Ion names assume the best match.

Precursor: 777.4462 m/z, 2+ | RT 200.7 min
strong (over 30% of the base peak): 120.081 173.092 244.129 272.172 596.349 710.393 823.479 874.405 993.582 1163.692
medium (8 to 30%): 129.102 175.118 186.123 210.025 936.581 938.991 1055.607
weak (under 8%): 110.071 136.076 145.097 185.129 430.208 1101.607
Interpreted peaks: 993.582: y9, 596.349: y5, 1163.692: y11, 710.393: y6, 120.081: imm F, 272.172: y2, 823.479: y7, 244.129: b3, 173.092: b2, 175.118: y1, 430.208: b5-H2O, 145.097: a2
Best hit: TAAFGIGLLNPINPR (0.50); alternatively TAAFGIGLLNPLNPR (0.50)

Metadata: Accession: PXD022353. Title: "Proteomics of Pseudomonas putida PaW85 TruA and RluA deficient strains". Material from Pseudomonas putida KT2440 was analysed. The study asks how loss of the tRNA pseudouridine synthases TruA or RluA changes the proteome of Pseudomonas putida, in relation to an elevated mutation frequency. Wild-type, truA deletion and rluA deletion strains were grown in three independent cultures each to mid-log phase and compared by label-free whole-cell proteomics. Proteins were cut into peptides with trypsin. Run on LTQ Orbitrap XL.